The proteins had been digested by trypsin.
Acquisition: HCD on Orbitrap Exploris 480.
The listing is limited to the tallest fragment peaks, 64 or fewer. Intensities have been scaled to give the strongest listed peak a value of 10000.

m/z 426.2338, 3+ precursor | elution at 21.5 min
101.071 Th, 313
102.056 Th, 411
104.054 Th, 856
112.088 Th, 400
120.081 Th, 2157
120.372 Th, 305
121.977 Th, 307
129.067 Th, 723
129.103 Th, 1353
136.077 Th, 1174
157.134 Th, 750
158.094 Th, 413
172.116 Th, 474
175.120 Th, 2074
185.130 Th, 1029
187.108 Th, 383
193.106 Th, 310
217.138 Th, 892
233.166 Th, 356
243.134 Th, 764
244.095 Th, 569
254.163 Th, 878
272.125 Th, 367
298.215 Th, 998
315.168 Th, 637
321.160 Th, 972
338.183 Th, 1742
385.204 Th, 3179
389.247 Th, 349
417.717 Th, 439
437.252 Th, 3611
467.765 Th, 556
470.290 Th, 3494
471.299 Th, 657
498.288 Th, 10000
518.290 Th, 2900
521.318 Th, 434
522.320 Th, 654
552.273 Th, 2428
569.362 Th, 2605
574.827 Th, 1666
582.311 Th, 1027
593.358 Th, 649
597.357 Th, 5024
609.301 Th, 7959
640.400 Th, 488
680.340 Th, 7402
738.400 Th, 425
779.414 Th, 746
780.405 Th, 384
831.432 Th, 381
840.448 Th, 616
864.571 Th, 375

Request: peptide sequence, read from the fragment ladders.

Precursor m/z 426.2338, charge 3+, neutral mass 1275.680 Da.

Starting from water plus a proton (19.018), the y series reads from the C-terminus:
y1 175.120: +156.102 = R
y2 338.183: +163.063 = Y
y3 437.252: +99.069 = V
y5 609.301: +172.049 = a gap, perhaps D + G
y6 680.340: +71.039 = A
y7 779.414: +99.074 = V
Going from the last y ion to the whole peptide (MH+): 497.27 = a gap (residues unknown)

Take a proton (1.007) as the start and read the b series from the N-terminus:
b2 254.163: +253.156 = a gap, perhaps P + R
b3 385.204: +131.041 = M
b4 498.288: +113.084 = L/I
b5 597.357: +99.069 = V
b 840.448: +243.091 = a gap, perhaps D + Q, or E + N, or G + W
Taking water and the last b ion from MH+ leaves 418.23 = a gap (residues unknown)

So far the sequence reads <253.156>MLVA<172.049>VYR, with masses in place of the unread parts. L = Leu or Ile.

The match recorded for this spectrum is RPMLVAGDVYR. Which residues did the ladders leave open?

- RP: calculated 253.154, observed 253.156
- GD: calculated 172.048, observed 172.049
The peptide's calculated mass is 1275.676 Da.

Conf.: 0.99
What each peak is: internal AG-CO (101.07), immonium M (104.05), immonium R-NH3 (112.09), internal AG (129.07), immonium Y (136.08), y1-NH3 (158.09), y1 (175.12), b3 2+ (193.11), internal AGD (244.10), b2 (254.16), internal GDV (272.13), y2-NH3 (321.16), y2 (338.18), b3 (385.20), y3 (437.25), a4 (470.29), b4 (498.29), a5 (569.36), b5 (597.36), y5 (609.30), y6 (680.34), y7 (779.41), b8 (840.45)